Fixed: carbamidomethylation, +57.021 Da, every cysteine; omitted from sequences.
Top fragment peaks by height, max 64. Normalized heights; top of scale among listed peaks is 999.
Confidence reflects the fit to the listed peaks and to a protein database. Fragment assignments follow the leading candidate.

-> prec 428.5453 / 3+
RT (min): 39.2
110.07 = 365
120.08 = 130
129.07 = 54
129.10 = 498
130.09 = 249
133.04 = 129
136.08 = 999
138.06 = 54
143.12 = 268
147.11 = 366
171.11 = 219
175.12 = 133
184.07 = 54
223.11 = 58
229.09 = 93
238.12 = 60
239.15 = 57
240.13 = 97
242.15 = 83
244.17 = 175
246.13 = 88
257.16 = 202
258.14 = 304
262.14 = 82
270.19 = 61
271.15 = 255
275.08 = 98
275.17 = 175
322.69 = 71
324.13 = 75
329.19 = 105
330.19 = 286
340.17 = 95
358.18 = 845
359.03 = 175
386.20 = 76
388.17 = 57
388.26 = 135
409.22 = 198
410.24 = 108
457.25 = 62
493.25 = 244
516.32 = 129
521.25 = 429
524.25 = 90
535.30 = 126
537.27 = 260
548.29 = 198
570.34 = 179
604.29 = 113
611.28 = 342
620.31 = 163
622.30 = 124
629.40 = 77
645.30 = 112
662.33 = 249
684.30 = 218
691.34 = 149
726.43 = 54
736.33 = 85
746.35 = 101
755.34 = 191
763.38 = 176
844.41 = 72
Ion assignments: 147.11 = y1 +K, 275.17 = y2 +Q, 388.26 = y3 +L, 548.29 = y4 +C, 662.33 = y5 +N, 763.38 = y6 +T, 271.15 = b2 +RN, 358.18 = b3 +S, 521.25 = b4 +Y, 622.30 = b5 +T, 129.10 = y1-H2O, 130.09 = y1-NH3, 257.16 = y2-H2O, 258.14 = y2-NH3, 645.30 = y5-NH3, 746.35 = y6-NH3, 340.17 = b3-H2O, 604.29 = b5-H2O, 330.19 = a3, 493.25 = a4, 242.15 = internal-LQ, 275.08 = internal-NC, 388.17 = internal-NCL, 133.04 = imm. C(cam), 136.08 = imm. Y
Suggested sequence: RNSYTNCLQK (prob. 0.99)
Mods: only the fixed ones
Theoretical neutral mass: 1282.6088 Da
Species: Homo sapiens
Stretches of unproven order: R1-N2

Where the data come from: The sample was prepared from Homo sapiens. Sample conditions: strain: HEK293T; material: cells; method: Q Exactive, data-dependent MS/MS. Digest: trypsin. The fragmentation method was HCD.